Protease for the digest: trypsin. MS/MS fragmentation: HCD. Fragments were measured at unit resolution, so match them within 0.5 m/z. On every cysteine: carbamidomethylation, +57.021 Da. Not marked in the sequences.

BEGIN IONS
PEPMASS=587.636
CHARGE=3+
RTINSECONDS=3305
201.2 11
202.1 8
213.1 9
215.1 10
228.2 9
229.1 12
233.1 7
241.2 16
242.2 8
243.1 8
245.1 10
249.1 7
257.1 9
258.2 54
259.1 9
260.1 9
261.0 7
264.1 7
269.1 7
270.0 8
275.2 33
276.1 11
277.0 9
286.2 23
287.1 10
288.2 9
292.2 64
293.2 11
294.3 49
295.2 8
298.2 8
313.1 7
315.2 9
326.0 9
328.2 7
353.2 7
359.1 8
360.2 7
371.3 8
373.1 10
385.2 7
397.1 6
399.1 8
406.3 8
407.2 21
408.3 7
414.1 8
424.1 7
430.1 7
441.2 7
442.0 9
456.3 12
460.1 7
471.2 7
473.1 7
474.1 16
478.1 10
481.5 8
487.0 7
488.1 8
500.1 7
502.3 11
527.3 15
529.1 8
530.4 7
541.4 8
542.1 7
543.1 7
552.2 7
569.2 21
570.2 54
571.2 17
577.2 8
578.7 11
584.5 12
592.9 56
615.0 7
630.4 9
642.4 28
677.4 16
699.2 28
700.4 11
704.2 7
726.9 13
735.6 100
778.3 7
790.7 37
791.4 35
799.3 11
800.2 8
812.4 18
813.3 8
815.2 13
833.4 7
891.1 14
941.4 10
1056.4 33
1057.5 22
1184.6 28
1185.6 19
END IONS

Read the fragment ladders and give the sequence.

The precursor is at m/z 587.636, its charge is 3+, and its neutral mass is 1759.886 Da.

y series, C-terminal end first, starting from the mass of water plus a proton (19.018):
y2 294.3: +275.3 = a gap consistent with C(+57.02) + D, or F + K/Q, or K/Q + M(+15.99)
y3 407.2: +112.9 = L/I
y4 570.2: +163.0 = Y
y5 699.2: +129.0 = E
y6 812.4: +113.2 = L/I
y7 941.4: +129.0 = E
y8 1056.4: +115.0 = D
y9 1184.6: +128.2 = K/Q
Delta mass, final y ion to intact peptide (MH+): 576.3 = an unread stretch

b series | from N-terminus | start H+ (1.007):
b2 292.2: +291.2 = a gap consistent with C(+57.02) + M, or K/Q + Y
b3 478.1: +185.9 = W
b4 577.2: +99.1 = V

From these steps alone: [291.2]WV(K/Q)DELEYL[275.3]. Read L as L or I.

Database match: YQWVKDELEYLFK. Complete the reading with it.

291.2 = YQ (calculated 291.122)
275.3 = FK (calculated 275.163)
The peptide's calculated mass is 1759.882 Da.

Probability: 99%
Fragment ions:
- y11 2+, 735.6
- b2, 292.2
- y9 2+, 592.9
- y4, 570.2
- y2, 294.3
- y8, 1056.4
- y9, 1184.6
- y5, 699.2
- y10 2+, 642.4
- y8 iso1, 1057.5
- y3, 407.2
- y9 iso1, 1185.6
- y6, 812.4
- y4 iso1, 571.2
- y5 iso1, 700.4
- b3, 478.1
- y7, 941.4
- y6 iso1, 813.3
- b4, 577.2
- y7 2+, 471.2
- y4-H2O, 552.2
- b5 2+, 353.2
- y3 iso1, 408.3
- b3-H2O, 460.1
- a2, 264.1